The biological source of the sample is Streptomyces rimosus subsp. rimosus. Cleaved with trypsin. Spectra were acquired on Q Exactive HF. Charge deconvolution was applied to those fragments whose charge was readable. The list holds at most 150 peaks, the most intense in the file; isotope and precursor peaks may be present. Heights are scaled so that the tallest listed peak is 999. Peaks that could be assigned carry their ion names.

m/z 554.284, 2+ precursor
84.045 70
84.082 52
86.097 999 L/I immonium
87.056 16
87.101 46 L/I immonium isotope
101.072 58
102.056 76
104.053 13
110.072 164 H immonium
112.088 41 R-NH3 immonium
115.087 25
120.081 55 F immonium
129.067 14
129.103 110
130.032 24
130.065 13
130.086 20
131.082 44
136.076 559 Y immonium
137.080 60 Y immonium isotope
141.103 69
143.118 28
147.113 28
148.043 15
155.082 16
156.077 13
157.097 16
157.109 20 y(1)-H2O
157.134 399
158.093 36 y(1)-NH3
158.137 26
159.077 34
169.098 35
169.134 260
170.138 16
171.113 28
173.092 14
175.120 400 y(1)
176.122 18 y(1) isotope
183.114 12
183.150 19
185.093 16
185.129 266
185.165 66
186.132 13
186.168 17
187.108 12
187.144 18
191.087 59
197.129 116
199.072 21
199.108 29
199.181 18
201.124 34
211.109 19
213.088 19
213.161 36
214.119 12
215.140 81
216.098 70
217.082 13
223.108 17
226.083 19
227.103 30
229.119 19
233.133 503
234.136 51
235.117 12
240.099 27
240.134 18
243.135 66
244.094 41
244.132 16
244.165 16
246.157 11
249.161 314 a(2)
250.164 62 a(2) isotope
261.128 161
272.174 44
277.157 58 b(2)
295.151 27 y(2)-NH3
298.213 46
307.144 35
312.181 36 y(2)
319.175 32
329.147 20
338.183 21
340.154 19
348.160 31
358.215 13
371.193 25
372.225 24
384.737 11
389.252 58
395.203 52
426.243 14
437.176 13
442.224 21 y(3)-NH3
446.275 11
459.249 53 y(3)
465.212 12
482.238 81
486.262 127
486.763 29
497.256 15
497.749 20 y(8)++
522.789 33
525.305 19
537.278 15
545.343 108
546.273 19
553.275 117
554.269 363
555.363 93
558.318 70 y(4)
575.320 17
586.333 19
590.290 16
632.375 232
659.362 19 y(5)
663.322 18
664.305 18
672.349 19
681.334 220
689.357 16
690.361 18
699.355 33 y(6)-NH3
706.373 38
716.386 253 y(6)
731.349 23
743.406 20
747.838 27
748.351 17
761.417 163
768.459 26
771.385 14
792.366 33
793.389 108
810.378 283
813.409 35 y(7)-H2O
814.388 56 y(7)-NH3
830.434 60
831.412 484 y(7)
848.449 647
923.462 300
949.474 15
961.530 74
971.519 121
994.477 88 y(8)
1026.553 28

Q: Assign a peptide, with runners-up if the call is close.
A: LYDGTVFHR (99%)

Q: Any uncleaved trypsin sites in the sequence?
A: None present.

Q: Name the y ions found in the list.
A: y1, y2, y3, y4, y5, y6, y7 and y8.

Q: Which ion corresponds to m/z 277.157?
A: Assignment for m/z 277.157: b(2), i.e. the first 2 residues (LY), charge 1+.